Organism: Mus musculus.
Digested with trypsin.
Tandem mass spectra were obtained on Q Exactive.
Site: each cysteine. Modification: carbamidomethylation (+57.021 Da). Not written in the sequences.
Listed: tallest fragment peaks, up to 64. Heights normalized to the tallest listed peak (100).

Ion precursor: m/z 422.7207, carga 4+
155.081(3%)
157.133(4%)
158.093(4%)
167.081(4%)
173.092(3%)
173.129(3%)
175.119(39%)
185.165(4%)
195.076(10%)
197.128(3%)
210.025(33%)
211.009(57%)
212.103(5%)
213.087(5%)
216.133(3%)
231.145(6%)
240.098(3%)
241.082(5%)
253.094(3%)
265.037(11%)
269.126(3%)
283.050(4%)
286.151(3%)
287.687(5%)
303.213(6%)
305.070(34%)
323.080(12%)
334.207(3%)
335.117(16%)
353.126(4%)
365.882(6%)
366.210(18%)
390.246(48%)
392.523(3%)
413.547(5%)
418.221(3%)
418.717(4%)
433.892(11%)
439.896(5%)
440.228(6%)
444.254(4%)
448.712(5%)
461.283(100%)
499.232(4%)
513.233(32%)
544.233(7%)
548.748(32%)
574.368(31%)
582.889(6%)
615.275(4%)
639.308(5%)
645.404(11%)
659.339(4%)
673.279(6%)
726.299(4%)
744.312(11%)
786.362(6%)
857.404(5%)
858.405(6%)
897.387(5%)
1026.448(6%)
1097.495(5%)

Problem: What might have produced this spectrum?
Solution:
1) QELEREEEALASKR - 99%

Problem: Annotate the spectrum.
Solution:
m/z 158.09: y1-NH3
m/z 175.12: y1
m/z 216.13: int. SK
m/z 231.15: y4^2
m/z 240.10: b2-H2O
m/z 241.08: b2-NH3
m/z 286.15: int. ER
m/z 287.69: y5^2
m/z 303.21: y2
m/z 390.25: y3
m/z 418.22: precursor-H2O^4
m/z 439.90: y11^3
m/z 440.23: y11^3 13C
m/z 444.25: y4-NH3
m/z 448.71: b7-H2O^2
m/z 461.28: y4
m/z 513.23: b8-H2O^2
m/z 544.23: int. EREE
m/z 548.75: b9-H2O^2
m/z 574.37: y5
m/z 639.31: b5-NH3
m/z 645.40: y6
m/z 659.34: y11^2
m/z 897.39: b7-NH3

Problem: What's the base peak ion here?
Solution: For m/z 461.283, the assignment is y4: the last 4 residues (ASKR), charge 1+.